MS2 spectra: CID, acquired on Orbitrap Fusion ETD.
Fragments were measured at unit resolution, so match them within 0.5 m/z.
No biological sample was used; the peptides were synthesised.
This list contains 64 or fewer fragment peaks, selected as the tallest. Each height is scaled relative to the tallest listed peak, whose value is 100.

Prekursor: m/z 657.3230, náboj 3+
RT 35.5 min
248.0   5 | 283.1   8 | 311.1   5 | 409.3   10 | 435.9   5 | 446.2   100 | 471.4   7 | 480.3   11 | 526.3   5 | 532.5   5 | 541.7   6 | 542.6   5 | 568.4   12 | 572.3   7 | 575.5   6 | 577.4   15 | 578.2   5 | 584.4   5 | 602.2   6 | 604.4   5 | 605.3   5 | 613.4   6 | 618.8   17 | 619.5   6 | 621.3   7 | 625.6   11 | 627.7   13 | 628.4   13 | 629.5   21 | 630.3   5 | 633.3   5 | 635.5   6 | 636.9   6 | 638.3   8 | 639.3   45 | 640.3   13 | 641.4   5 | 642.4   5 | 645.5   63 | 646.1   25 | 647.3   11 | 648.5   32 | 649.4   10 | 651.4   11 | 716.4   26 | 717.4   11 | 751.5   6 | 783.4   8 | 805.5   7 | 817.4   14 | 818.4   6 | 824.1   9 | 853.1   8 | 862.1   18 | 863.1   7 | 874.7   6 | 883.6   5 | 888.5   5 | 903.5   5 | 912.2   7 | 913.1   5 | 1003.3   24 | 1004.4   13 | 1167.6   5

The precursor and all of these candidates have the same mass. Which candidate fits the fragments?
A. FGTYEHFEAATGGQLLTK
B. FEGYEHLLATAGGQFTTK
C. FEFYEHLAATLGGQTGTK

A; FGTYEHFEAATGGQLLTK. Totals of matched b and y ions: 16 for A, 5 for B and 10 for C.

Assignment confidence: high, 90%
Peak assignments:
248.0	y2+
409.3	y8++
480.3	y10++
541.7	b9++
568.4	b10-H2O++
577.4	b10++
584.4	y5-H2O+
618.8	y12++ or b11-H2O++
627.7	b11++
642.4	y6-NH3+
651.4	parent-H2O+++
716.4	y7+
717.4	y7+ isotope
751.5	y14++
805.5	b15++
817.4	y8+
818.4	y8+ isotope
824.1	y15-H2O++
862.1	b16++
883.6	y16++
888.5	y9+